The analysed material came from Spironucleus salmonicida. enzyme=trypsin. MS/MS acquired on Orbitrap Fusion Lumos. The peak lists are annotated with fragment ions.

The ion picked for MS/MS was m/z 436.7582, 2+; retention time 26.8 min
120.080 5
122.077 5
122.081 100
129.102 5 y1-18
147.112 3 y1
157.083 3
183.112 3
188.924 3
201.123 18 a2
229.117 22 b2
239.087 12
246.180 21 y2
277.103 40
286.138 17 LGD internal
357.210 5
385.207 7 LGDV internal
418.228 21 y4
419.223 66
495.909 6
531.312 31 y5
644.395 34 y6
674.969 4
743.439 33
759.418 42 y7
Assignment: IDILGDVK
Certainty: 99%
Runners-up: nothing close
Mods: none
Precursor error: +0.4 ppm
Share of listed intensity explained: 44%
Backbone bonds with an ion: 6 of 7
Order not shown by the fragments: G5-D6